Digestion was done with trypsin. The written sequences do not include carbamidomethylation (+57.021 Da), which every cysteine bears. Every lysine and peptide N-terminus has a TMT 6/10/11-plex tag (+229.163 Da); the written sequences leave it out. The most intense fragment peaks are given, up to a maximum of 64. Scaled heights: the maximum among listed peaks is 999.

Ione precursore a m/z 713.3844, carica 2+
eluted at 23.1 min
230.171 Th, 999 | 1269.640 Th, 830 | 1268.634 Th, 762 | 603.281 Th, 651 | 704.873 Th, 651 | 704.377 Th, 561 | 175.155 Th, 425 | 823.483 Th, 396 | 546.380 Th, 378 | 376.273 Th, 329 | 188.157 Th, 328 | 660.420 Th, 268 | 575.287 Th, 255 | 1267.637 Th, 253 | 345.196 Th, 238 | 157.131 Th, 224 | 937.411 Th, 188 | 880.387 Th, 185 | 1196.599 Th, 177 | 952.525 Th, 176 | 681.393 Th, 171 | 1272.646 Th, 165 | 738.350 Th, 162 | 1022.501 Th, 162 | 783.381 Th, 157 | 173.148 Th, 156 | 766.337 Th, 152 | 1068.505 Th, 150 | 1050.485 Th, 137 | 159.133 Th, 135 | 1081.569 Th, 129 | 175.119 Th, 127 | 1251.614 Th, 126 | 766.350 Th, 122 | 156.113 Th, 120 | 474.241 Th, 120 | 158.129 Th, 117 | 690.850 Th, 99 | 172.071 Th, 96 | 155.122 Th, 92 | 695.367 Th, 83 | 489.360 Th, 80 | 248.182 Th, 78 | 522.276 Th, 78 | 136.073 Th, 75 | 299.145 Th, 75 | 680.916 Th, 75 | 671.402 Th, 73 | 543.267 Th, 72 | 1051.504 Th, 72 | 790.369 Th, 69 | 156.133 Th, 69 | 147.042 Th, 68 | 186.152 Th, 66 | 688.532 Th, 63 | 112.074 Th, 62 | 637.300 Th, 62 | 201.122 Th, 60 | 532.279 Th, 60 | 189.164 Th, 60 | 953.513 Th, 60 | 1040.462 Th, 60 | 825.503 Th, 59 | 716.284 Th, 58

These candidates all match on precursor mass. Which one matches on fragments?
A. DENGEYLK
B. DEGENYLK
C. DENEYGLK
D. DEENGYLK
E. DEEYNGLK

E, that is, DEEYNGLK. Matched b and y ions by option: 8 for A, 8 for B, 10 for C, 10 for D and 14 for E.

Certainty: 0.99
Assigned peaks:
  230.171 whole tag
  603.281 b3
  704.873 precursor-NH3^2+
  704.377 precursor-H2O^2+
  823.483 y5
  546.380 y3
  376.273 y1
  660.420 y4
  575.287 a3
  345.196 b1
  937.411 b6
  880.387 b5
  952.525 y6
  738.350 a4
  1022.501 a7
  1050.485 b7
  1081.569 y7
  766.350 b4
  474.241 b2
  489.360 y2
  136.073 Imm-Y
  532.279 y7-H2O^2+